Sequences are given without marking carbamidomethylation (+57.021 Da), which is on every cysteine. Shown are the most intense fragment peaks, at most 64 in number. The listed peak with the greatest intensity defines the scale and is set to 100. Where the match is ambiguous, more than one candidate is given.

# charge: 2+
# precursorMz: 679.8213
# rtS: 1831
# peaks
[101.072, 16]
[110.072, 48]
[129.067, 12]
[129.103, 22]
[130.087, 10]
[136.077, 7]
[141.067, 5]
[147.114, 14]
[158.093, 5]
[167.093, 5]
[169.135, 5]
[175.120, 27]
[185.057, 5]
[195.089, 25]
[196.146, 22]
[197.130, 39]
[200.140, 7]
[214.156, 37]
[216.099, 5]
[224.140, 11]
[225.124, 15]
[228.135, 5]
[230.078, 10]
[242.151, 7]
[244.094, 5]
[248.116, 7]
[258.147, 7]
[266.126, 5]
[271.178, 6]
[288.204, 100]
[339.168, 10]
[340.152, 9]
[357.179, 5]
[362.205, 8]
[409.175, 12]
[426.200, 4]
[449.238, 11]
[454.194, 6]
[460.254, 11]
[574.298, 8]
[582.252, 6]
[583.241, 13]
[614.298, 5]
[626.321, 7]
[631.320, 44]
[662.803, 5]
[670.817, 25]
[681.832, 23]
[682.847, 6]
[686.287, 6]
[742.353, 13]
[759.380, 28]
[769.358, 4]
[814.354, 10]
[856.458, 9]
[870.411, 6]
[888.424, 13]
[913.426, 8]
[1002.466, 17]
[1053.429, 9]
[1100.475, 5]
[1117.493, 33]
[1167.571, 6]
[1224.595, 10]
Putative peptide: QLDNEQGNGDLR
Assignment confidence: 99%
Chemical formula: C53H87N19O23
Matched intensity: 57%
Cleavages seen: 9 of 11
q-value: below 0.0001
Protein match: Electron transfer flavoprotein-ubiquinone oxidoreductase (CAALFM_C501960CA, A0A1D8PNB3)
Protein positions: 82-93
Measured neutral mass: 1357.628 Da
Order not fixed by the main ion series: Q1-L2, G9-D10
Labelled peaks:
m/z 101.072: a1
m/z 158.093: y1-NH3
m/z 175.120: y1
m/z 214.156: a2
m/z 216.099: NE-CO internal
m/z 224.140: b2-H2O
m/z 225.124: b2-NH3
m/z 230.078: DN internal
m/z 242.151: b2
m/z 244.094: NE internal
m/z 271.178: y2-NH3
m/z 288.204: y2
m/z 339.168: b3-H2O
m/z 340.152: b3-NH3
m/z 357.179: b3
m/z 454.194: b4-NH3
m/z 460.254: y4
m/z 574.298: y5
m/z 582.252: b5-H2O
m/z 583.241: b5-NH3
m/z 614.298: y6-NH3
m/z 631.320: y6
m/z 670.817: p-H2O²⁺
m/z 742.353: y7-NH3
m/z 759.380: y7
m/z 870.411: y8-H2O
m/z 888.424: y8
m/z 1002.466: y9
m/z 1053.429: b10-H2O
m/z 1100.475: y10-NH3
m/z 1117.493: y10

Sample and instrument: The sample originates from Candida albicans. Conditions of this sample: material: isolated mitochondria; extract: FASP trypsin digest. Peptides were produced with trypsin as the protease. Setup: LTQ Orbitrap Elite, HCD.